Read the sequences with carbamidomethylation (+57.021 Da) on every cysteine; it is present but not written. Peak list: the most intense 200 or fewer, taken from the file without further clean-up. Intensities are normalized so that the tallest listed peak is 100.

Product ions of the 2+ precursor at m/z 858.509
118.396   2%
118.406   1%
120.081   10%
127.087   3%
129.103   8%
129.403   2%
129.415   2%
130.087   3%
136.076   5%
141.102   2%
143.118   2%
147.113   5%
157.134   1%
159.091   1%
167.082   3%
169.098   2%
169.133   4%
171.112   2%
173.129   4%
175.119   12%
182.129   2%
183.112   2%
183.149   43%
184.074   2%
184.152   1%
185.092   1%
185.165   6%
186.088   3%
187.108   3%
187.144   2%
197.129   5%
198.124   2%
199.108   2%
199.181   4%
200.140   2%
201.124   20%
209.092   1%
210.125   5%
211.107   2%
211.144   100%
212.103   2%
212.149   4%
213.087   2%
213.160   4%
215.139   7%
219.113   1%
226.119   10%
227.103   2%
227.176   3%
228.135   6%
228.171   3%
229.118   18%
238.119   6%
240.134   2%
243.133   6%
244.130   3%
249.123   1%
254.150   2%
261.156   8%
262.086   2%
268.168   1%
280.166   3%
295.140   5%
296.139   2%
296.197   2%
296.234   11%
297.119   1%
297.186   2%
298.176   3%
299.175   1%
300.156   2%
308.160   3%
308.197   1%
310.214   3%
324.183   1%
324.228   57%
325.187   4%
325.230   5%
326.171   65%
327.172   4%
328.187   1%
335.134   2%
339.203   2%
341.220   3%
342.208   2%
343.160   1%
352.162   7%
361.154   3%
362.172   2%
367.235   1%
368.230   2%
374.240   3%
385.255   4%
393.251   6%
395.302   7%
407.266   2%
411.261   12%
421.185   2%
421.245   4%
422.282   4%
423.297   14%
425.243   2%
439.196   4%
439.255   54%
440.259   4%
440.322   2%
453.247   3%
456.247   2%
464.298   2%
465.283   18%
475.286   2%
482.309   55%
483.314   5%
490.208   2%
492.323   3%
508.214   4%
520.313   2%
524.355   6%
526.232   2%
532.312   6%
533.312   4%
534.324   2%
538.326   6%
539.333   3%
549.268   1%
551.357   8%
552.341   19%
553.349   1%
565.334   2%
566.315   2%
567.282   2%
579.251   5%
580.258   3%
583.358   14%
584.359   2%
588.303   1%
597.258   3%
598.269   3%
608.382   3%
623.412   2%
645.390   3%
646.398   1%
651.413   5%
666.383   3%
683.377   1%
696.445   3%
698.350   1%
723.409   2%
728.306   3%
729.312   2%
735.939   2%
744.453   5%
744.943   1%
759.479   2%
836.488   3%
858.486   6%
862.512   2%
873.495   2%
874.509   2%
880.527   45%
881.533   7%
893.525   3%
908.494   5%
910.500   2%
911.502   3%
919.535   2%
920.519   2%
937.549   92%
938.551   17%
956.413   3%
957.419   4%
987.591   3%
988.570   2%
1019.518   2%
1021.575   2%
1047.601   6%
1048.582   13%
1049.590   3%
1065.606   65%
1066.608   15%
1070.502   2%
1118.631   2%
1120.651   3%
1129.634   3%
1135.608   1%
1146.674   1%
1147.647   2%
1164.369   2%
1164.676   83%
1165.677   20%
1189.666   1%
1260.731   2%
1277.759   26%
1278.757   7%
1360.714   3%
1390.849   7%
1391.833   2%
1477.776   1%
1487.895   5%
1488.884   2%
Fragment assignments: 211.144 = LP internal; 937.549 = y_9; 1164.676 = y_11; 326.171 = b_3; 1065.606 = y_10; 324.228 = LPL internal; 482.309 = y_4; 439.255 = b_4; 880.527 = y_8; 183.149 = LP-CO internal; 1277.759 = y_12; 1165.677 = y_11 M+1; 201.124 = a_2; 552.341 = b_5; 229.118 = b_2; 465.283 = y_4-NH3; 938.551 = y_9 M+1; 1066.608 = y_10 M+1; 423.297 = PLIV internal; 583.358 = y_5; 1048.582 = y_10-NH3; 411.261 = a_4; 175.119 = y_1; 551.357 = PLIVQ internal; 1278.757 = y_12 M+1; 215.139 = LT internal; 881.533 = y_8 M+1; 1390.849 = y_13; 228.135 = VQ internal; 185.165 = IV-CO internal; 1047.601 = y_10-H2O; 483.314 = y_4 M+1; 325.230 = LPL internal M+1; 744.453 = y_14^2; 651.413 = b_6; 1487.895 = y_14; 197.129 = LT-H2O internal; 421.245 = b_4-H2O; 213.160 = IV internal; 440.259 = b_4 M+1; 212.149 = LP internal M+1; 199.181 = LI-CO internal; 327.172 = b_3 M+1; 385.255 = y_3; 308.160 = b_3-H2O; 227.176 = LI internal; 298.176 = a_3; 608.382 = PLIVQG internal; 696.445 = y_6; 836.488 = b_8; 1049.590 = y_10-NH3 M+1; 341.220 = IVQ internal; 186.088 = QG internal; 167.082 = PS-H2O internal; 1147.647 = y_11-NH3; 200.140 = VQ-CO internal; 920.519 = y_9-NH3; 919.535 = y_9-H2O; 211.107 = b_2-H2O; 199.108 = TP internal; 623.412 = a_6; 862.512 = y_8-H2O; 1260.731 = y_12-NH3; 584.359 = y_5 M+1; 534.324 = b_5-H2O; 735.939 = y_14-NH3^2; 464.298 = y_4-H2O; 368.230 = y_3-NH3; 187.144 = LT-CO internal; 171.112 = TP-CO internal; 185.092 = PS internal; 553.349 = b_5 M+1; 308.197 = PPI internal; 184.152 = LP-CO internal M+1; 1146.674 = y_11-H2O
Candidate sequences:
* DLPLIVQGPSLTPPIR (0.99)
Monoisotopic mass: 1714.9982 Da
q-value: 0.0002
Organism: Caenorhabditis elegans
Observed mass: 1715.003 Da
Order taken from the database: D1-L2, P9-S10, P14-I15

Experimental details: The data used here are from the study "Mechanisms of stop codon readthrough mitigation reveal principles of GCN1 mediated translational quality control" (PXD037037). Organisms in this study: Caenorhabditis elegans and Homo sapiens. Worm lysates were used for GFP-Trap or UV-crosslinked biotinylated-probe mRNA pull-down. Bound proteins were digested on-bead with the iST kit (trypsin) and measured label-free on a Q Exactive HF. Proteolysis was carried out with trypsin. The spectra come from Q Exactive HF, and fragmentation was by HCD.